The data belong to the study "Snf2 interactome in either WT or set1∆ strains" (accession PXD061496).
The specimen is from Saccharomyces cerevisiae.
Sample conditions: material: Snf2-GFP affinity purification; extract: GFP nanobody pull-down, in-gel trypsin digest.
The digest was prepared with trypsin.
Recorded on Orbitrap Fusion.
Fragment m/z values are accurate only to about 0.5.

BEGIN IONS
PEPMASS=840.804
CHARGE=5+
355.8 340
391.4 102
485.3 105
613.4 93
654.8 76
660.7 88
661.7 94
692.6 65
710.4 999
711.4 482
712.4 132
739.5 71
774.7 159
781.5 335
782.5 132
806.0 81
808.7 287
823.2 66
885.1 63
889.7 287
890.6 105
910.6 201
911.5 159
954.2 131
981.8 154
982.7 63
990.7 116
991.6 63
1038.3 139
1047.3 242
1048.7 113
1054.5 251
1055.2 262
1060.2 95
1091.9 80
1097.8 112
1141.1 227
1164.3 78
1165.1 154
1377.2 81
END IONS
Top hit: N[Deamidated]PFNKPNIETGENHNGQSISNEN[Deamidated]DVKPISIEAPQFYR (confidence 10%) or N[Deamidated]PFNKPNIETGENHN[Deamidated]GQSISNENDVKPISIEAPQFYR (confidence 10%) or NPFNKPNIETGENHN[Deamidated]GQSISNEN[Deamidated]DVKPISIEAPQFYR (confidence 10%) or NPFNKPNIETGEN[Deamidated]HN[Deamidated]GQSISNENDVKPISIEAPQFYR (confidence 5%)
Assigned peaks for the leading candidate:
y5++ 355.8
y6++ 391.4
y3 485.3
y4 613.4
y5 710.4
y5 isotope 711.4
y13++ 774.7
y6 781.5
y6 isotope 782.5
b22+++ 808.7
b24+++ 885.1
y15++ 889.7
y7 910.6
y16++ 954.2
b18-H2O++ 981.8
b18++ 990.7
b19++ 1047.3
b29+++ 1060.2
b30+++ 1097.8
b32+++ 1164.3